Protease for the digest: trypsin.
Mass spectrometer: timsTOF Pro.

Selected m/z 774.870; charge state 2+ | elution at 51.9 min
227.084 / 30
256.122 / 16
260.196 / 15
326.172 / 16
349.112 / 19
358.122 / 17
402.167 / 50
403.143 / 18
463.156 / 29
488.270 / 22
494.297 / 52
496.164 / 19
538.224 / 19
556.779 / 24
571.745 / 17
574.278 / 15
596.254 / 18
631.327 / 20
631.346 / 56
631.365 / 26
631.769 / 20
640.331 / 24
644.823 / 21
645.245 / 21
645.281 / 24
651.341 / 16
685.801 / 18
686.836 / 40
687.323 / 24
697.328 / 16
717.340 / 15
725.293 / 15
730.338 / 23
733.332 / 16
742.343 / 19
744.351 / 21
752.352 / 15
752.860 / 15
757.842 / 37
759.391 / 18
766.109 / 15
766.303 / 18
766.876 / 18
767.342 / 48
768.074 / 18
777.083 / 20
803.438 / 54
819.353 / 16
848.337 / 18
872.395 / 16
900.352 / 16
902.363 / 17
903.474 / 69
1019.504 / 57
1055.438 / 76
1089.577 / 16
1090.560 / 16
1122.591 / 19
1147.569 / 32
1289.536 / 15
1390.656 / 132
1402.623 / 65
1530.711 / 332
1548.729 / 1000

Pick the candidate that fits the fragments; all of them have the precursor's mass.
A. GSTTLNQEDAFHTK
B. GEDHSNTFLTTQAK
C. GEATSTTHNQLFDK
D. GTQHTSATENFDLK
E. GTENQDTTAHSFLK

E

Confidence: very high
Ions assigned: y2 at 260.196, b4 at 402.167, y4 at 494.297, b11++ at 571.745, y5 at 631.365, b6 at 645.245, b12++ at 645.281, y12-H2O++ at 686.836, y12-NH3++ at 687.323, y7 at 803.438, b9-H2O at 900.352, y9 at 1019.504, b10 at 1055.438, y10 at 1147.569, b12 at 1289.536, y12 at 1390.656, b13 at 1402.623, precursor at 1548.729